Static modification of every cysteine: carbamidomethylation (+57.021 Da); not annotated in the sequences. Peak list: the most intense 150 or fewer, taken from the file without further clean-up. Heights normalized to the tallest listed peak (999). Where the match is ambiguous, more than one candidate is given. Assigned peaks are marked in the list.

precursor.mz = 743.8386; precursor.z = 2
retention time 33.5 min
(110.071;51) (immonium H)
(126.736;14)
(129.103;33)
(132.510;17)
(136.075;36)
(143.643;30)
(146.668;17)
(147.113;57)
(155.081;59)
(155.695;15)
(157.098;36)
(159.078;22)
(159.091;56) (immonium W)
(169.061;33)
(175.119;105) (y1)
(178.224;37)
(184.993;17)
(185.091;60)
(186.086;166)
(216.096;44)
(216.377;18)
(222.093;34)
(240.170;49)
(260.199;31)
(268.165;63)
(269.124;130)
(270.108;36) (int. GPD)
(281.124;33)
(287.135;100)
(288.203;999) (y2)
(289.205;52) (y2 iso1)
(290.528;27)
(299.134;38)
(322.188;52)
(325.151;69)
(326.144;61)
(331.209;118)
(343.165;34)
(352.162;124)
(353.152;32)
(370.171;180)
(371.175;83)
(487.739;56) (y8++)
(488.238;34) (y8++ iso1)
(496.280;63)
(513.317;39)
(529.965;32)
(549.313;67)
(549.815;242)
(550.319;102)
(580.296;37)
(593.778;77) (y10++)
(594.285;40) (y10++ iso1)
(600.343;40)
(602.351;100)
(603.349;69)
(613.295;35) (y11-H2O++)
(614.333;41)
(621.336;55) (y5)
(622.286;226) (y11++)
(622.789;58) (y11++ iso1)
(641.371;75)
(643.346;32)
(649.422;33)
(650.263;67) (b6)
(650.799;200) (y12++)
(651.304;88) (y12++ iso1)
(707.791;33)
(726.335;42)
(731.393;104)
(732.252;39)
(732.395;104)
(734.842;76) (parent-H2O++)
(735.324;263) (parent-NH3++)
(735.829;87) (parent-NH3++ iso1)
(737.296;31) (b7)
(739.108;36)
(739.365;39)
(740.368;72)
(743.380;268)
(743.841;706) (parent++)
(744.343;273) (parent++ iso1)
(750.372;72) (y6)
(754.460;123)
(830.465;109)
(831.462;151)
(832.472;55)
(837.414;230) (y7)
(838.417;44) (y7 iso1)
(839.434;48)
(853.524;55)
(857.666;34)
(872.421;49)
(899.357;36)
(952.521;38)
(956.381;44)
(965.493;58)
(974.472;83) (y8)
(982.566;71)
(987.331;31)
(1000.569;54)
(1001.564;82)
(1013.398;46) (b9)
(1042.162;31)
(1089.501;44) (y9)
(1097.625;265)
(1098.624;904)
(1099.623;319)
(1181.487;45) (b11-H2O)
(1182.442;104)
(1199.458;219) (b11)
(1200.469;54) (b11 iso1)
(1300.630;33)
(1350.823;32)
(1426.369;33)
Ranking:
1. WGGPDHSEFADLR | almost certain
Monoisotopic mass: 1485.6637 Da
Precursor mass error: -0.7 ppm
Matched intensity: 41%
Bonds covered: 11 of 12
Precursor neutral mass: 1485.663 Da
Order not fixed by the main ion series: A10-D11

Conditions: Recorded for this sample: run type: standard. Peptides were fragmented with HCD. Material: synthetic peptides.